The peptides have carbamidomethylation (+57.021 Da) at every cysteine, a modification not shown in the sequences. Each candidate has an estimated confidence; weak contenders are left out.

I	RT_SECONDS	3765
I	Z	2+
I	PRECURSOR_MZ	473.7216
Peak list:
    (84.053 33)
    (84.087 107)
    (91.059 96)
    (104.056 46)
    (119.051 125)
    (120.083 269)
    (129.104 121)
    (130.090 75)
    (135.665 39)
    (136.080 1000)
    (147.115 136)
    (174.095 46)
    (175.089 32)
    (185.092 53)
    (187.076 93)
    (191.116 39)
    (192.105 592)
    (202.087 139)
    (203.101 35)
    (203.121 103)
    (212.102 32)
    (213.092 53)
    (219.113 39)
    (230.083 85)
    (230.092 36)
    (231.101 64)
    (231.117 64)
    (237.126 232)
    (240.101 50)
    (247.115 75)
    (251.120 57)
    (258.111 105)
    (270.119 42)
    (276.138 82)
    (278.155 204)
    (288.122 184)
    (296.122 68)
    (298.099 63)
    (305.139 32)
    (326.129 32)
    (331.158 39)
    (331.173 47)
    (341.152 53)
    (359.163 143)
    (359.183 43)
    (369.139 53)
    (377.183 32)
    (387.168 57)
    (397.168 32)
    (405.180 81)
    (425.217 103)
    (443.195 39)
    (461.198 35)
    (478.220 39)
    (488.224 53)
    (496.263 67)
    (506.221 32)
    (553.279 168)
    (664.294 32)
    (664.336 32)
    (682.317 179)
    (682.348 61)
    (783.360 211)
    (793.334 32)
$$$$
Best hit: YTEGAFMK 99%
Modifications: none
Chemical formula: C43H63N9O13S
Theoretical neutral mass: 945.4266 Da
Precursor error: +2.2 ppm
Explained intensity: 24%
Bond coverage: 7 of 7
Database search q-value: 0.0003
Species: Helicobacter pylori
Residues the ladder does not order: none
Interpreted peaks: 120.08 = immonium F | 147.12 = y1+ | 237.13 = a2+ | 278.16 = y2+ | 425.22 = y3+ | 496.26 = y4+ | 553.28 = y5+ | 682.32 = y6+ | 783.36 = y7+

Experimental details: Sample details: organism: Helicobacter pylori. Protein digestion was performed with trypsin.